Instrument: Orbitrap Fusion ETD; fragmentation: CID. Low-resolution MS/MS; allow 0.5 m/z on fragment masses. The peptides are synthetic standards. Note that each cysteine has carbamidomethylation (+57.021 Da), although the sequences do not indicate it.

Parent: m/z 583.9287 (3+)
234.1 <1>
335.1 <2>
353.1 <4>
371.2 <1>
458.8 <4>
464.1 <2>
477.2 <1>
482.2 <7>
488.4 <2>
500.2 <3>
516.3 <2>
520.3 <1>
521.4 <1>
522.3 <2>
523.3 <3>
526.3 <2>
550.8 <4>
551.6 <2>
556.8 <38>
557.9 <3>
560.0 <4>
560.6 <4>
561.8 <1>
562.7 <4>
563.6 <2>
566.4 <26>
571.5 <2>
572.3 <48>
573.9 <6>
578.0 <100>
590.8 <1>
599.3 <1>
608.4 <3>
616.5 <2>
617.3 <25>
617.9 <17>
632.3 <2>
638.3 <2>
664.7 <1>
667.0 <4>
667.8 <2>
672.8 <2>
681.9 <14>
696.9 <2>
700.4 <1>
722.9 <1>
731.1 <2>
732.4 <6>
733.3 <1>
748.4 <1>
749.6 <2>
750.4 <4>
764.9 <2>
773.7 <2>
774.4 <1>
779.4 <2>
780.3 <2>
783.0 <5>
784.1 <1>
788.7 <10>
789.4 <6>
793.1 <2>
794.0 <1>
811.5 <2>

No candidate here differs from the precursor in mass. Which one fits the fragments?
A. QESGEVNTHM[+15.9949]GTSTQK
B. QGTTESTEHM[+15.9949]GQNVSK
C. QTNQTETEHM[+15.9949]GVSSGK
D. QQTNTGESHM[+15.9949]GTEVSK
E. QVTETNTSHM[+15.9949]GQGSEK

The peptide is QGTTESTEHM[+15.9949]GQNVSK (B). The number of matched b and y ions is 2 for A, 12 for B, 4 for C, 5 for D and 5 for E.

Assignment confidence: 99%
Matched peaks:
mz,ion
578.0,precursor-H2O+++
617.3,y11++
681.9,y12++
573.9,y10++
732.4,y13++
783.0,y14++
458.8,y8++
560.0,b10++
500.2,b5-NH3
523.3,y9++
811.5,y15++